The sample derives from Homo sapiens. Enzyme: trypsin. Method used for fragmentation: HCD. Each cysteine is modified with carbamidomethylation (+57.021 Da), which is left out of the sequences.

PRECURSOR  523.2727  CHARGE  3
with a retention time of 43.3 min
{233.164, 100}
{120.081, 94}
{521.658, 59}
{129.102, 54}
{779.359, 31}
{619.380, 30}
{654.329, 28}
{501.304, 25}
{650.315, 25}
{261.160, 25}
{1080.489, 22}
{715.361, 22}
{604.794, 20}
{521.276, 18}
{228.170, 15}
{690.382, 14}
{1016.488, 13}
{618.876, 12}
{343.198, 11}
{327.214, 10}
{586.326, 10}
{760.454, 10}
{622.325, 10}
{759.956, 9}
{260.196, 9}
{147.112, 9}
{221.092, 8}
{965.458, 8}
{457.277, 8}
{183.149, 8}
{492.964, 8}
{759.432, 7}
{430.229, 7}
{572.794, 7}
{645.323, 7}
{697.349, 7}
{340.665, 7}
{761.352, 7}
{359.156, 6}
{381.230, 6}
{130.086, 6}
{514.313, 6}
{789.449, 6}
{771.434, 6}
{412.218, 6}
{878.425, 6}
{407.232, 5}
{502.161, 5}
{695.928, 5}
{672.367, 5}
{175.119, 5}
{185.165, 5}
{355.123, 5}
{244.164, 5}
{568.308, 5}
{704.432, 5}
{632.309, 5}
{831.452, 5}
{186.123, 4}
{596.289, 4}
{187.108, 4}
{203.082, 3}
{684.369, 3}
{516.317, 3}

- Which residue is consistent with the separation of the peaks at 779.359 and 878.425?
  The difference is 99.066, which corresponds to valine (V), residue mass 99.068.

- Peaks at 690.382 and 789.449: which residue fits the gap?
  A gap of 99.067 fits valine (V), residue mass 99.068.

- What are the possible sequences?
  * FIVKDSVEENM(ox)LK: confident, 99%

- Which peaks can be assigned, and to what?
  120.08 → immonium F
129.10 → y1-H2O
130.09 → y1-NH3
147.11 → y1
187.11 → int(SV)
228.17 → int(VK)
233.16 → a2
260.20 → y2
261.16 → b2
343.20 → int(VKD)
407.23 → y3
430.23 → int(VKDS)
457.28 → y4-CH4SO
521.28 → y4
572.79 → y10-CH4SO++
586.33 → b5-NH3
604.79 → y10++
622.33 → y11-CH4SO++
632.31 → y5-H2O
645.32 → y11-H2O++
650.32 → y5
654.33 → y11++
672.37 → b6-H2O
690.38 → b6
715.36 → y6-CH4SO
761.35 → y6-H2O
771.43 → b7-H2O
779.36 → y6
789.45 → b7
878.43 → y7
965.46 → y8
1016.49 → y9-CH4SO
1080.49 → y9

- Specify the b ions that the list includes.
  b2, b6 and b7.

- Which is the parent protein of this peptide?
  Helicase-like transcription factor (HLTF, Q14527), residues 960 to 972.

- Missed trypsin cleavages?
  No cut occurred after K4, so the count is 1.